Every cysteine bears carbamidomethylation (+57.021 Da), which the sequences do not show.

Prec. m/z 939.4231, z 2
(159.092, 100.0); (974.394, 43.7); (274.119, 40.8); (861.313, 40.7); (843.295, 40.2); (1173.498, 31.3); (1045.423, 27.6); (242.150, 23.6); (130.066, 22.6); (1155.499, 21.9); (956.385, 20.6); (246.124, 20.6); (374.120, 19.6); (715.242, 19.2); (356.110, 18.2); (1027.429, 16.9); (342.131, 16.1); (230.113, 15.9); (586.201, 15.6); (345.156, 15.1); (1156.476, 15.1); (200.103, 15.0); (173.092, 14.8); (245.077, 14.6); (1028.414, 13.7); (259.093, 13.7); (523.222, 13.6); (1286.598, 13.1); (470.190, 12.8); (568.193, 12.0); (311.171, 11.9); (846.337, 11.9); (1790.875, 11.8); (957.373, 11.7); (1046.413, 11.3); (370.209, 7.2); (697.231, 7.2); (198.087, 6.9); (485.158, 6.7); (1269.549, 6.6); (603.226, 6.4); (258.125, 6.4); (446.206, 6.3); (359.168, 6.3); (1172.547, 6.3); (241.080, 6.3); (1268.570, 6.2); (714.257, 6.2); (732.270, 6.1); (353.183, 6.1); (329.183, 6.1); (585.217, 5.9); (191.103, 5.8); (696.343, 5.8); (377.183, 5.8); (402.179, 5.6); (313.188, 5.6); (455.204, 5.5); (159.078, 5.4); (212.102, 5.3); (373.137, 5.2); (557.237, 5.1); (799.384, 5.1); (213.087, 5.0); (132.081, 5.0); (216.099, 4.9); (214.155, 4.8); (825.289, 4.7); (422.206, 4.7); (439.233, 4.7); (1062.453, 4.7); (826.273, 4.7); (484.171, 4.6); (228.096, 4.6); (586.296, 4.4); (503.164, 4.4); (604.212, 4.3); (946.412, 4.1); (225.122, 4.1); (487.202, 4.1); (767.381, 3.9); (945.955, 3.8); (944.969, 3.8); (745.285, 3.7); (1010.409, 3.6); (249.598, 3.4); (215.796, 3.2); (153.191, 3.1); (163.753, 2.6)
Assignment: QTEEDEELAQLQSWAT, probability 99%
PTMs: none | Precursor mass error: -0.5 ppm | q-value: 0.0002 | From protein: Charged multivesicular body protein 4b (LOC113499278, A0A7E5W5K0) | Location: 207-222 | Protein's organism: Trichoplusia ni | Measured neutral mass: 1876.832 Da | Order not shown by the fragments: Q1-T2, E3-D5, L11-S13, A15-T16
Explained peaks: 159.092 [immonium W], 173.092 [y2-18], 191.103 [y2], 198.087 [int(QS-18)], 200.103 [int(AQ)], 212.102 [b2-18], 213.087 [b2-17], 214.155 [int(QL-28)], 216.099 [int(QS)], 230.113 [b2], 241.080 [int(EE-18)], 242.150 [int(QL)], 245.077 [int(ED)], 246.124 [int(SW-28)], 258.125 [int(WA)], 259.093 [int(EE)], 274.119 [int(SW)], 311.171 [int(LQS-18)], 313.188 [int(LAQ)], 329.183 [int(LQS)], 342.131 [b3-17], 345.156 [int(SWA)], 356.110 [int(EED-18)], 359.168 [y3-18], 370.209 [int(QLQ)], 374.120 [int(EED)], 377.183 [y3], 402.179 [int(QSW)], 446.206 [y4-18], 470.190 [b4-18], 487.202 [int(DEEL)], 503.164 [int(EEDE)], 585.217 [b5-18], 586.201 [b5-17], 603.226 [b5], 714.257 [b6-18], 715.242 [b6-17], 732.270 [b6], 843.295 [b7-18], 861.313 [b7], 956.385 [b8-18], 957.373 [b8-17], 974.394 [b8], 1027.429 [b9-18], 1028.414 [b9-17], 1045.423 [b9], 1156.476 [b10-17], 1173.498 [b10], 1268.570 [b11-18], 1269.549 [b11-17]

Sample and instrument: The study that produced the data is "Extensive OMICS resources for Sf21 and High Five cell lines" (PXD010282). Organisms in this study: Spodoptera frugiperda and Trichoplusia ni. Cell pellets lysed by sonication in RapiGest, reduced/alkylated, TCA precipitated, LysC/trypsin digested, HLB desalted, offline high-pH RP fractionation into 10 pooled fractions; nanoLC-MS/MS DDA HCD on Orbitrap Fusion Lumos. Sample conditions: strain: High Five; material: cells; extract: tryptic peptides, high pH reversed-phase prefractionated; method: MaxQuant Andromeda peak list, HCD FTMS. Proteins were digested with trypsin. Processing: isotope clusters collapsed and converted to charge 1; other peaks left as measured.